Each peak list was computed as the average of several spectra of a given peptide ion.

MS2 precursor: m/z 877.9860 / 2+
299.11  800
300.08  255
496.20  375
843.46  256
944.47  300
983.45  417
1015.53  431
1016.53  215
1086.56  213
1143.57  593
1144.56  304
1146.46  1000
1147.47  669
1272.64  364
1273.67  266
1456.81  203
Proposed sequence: GQILAEGAATVGGELALGK
Estimated probability: 90%
Mods: none
Protein's organism: Zea mays
Residues whose order the peaks leave open: G1-I3, L4-A5, V11-K19
Marked peaks:
299.11  800 <b3>
300.08  255 <unassigned>
496.20  375 <unassigned>
843.46  256 <y9>
944.47  300 <y10>
983.45  417 <unassigned>
1015.53  431 <y11>
1016.53  215 <y11 isotope>
1086.56  213 <y12>
1143.57  593 <y13>
1144.56  304 <y13 isotope>
1146.46  1000 <unassigned>
1147.47  669 <unassigned>
1272.64  364 <y14>
1273.67  266 <y14 isotope>
1456.81  203 <y16>

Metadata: Sample organism: Zea mays. Fragment ions were generated by HCD. Fragments were measured at unit resolution, so match them within 0.5 m/z.